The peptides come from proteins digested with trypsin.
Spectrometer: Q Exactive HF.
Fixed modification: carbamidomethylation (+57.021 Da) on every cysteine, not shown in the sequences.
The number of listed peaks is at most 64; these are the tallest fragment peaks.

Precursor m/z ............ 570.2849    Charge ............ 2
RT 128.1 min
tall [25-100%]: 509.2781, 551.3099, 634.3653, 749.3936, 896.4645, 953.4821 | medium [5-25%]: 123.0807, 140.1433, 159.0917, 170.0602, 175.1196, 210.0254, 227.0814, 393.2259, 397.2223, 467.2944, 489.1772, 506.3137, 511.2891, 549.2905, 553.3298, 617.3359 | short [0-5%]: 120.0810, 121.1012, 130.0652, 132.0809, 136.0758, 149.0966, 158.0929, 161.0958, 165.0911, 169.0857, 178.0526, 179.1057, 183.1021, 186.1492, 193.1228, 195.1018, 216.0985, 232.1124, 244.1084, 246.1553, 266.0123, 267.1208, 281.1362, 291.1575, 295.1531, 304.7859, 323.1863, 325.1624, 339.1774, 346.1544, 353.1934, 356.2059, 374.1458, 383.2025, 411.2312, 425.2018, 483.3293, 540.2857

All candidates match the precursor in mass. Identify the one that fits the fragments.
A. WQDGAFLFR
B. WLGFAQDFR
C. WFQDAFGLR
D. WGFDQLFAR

Answer: D
Matching b and y ions: 2 for A, 2 for B, 2 for C and 9 for D.

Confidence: 99%
Explained peaks: 120.08: immonium F, 158.09: y1-NH3, 159.09: immonium W, 175.12: y1, 244.11: b2, 246.16: y2, 393.23: y3, 506.31: y4, 617.34: y5-NH3, 634.37: y5, 749.39: y6, 896.46: y7, 953.48: y8